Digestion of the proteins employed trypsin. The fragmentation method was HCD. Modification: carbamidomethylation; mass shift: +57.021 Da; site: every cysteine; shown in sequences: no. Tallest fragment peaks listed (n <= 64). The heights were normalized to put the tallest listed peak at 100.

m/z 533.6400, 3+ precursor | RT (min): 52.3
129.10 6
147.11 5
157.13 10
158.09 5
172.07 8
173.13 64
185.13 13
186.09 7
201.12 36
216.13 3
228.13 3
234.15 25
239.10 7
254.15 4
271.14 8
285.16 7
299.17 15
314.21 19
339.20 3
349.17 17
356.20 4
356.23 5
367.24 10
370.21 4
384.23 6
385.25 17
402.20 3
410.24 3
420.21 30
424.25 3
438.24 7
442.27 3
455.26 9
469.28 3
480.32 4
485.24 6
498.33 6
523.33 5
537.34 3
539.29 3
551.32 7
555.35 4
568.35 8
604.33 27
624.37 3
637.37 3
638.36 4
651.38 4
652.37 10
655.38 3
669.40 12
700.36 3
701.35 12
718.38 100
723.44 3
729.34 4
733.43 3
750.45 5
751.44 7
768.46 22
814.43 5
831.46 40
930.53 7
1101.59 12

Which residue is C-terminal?
Lysine (K).

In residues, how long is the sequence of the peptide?
It has 16 residues.

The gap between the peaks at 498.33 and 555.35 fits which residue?
The separation is 57.02, consistent with glycine (G) at residue mass 57.02.

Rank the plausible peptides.
SLLALGNVINALADSK
Posterior probability: 0.90

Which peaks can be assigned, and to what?
- y(1)-H2O, 129.10
- y(1), 147.11
- internal LA-CO, 157.13
- internal NA-CO, 158.09
- internal GN, 172.07
- a(2), 173.13
- internal LA, 185.13
- internal NA, 186.09
- b(2), 201.12
- y(2)-H2O, 216.13
- internal IN, 228.13
- y(2), 234.15
- internal GNV, 271.14
- internal LGN, 285.16
- internal INA, 299.17
- b(3), 314.21
- y(3), 349.17
- internal ALGN, 356.20
- b(4)-H2O, 367.24
- internal NALA, 370.21
- internal LGNV, 384.23
- b(4), 385.25
- y(4)-H2O, 402.20
- y(4), 420.21
- b(5)-H2O, 480.32
- b(5), 498.33
- b(6)-H2O, 537.34
- b(6), 555.35
- y(6), 604.33
- b(7)-H2O, 651.38
- b(7)-NH3, 652.37
- b(7), 669.40
- y(7)-H2O, 700.36
- y(7)-NH3, 701.35
- y(7), 718.38
- b(8)-H2O, 750.45
- b(8)-NH3, 751.44
- b(8), 768.46
- y(8)-NH3, 814.43
- y(8), 831.46
- y(9), 930.53
- y(11), 1101.59